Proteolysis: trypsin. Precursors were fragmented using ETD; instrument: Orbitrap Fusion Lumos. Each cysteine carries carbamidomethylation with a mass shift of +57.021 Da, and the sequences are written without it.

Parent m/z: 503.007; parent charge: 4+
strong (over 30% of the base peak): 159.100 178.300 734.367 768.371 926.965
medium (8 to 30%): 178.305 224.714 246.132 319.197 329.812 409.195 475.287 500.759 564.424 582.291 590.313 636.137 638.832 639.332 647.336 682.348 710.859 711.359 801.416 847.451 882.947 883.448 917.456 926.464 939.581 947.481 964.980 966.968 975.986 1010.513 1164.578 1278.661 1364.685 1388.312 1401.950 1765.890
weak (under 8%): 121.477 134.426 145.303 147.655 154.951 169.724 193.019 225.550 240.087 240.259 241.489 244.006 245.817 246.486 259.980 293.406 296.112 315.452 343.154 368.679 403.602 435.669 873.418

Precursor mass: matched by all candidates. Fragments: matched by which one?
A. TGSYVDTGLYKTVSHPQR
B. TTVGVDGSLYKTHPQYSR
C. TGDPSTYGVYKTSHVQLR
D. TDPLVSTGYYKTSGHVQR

B. Looking at matched c and z ions, we get 2 for A, 19 for B, 2 for C and 3 for D.

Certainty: 99%
Fragment annotation: 159.10 is z1, 246.13 is z2, 319.20 is c3, 409.20 is z3, 475.29 is c5, 500.76 is z8²⁺, 582.29 is z9²⁺, 590.31 is c6, 638.83 is z10²⁺, 639.33 is z10²⁺ iso1, 647.34 is c7, 682.35 is z11²⁺, 710.86 is z12²⁺, 711.36 is z12²⁺ iso1, 734.37 is c8, 768.37 is z13²⁺, 801.42 is c15²⁺, 847.45 is c9, 873.42 is z7+H, 882.95 is c16²⁺, 883.45 is c16²⁺ iso1, 926.46 is c17²⁺, 926.97 is c17²⁺ iso1, 1010.51 is c10, 1164.58 is z9+H